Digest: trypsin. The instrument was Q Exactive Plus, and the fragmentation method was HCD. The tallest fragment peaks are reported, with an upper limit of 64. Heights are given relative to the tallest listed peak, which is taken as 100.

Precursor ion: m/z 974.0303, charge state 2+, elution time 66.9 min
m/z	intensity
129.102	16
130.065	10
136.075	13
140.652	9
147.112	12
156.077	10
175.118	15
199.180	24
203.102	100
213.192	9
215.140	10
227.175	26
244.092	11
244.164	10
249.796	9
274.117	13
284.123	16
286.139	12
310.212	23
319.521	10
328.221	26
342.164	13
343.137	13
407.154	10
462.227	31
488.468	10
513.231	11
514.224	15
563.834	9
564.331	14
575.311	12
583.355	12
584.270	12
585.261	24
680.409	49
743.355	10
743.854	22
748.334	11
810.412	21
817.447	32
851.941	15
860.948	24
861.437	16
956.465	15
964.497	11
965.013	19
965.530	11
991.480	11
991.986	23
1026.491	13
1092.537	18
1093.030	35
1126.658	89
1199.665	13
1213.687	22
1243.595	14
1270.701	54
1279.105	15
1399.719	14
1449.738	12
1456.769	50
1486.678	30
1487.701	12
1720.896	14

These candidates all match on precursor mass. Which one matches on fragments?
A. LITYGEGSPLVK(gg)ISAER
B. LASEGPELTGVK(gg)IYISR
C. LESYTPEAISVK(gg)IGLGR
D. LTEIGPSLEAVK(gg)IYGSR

Candidate A.

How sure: confident
Labelled peaks: y9+ at 1126.658, y11+ at 1270.701, y13+ at 1456.769, y6+ at 817.447, y4+ at 462.227, b2+ at 227.175, b3+ at 328.221, a2+ at 199.180, y15++ at 860.948, b3-H2O+ at 310.212, y10+ at 1213.687, y14++ at 810.412, precursor-H2O++ at 965.013, y15-H2O++ at 851.941, y1+ at 175.118, y15+ at 1720.896, immonium Y at 136.075, y5+ at 575.311, precursor-NH3++ at 965.530, int GEG at 244.092, int YGEG at 407.154, int IT at 215.140, y9++ at 563.834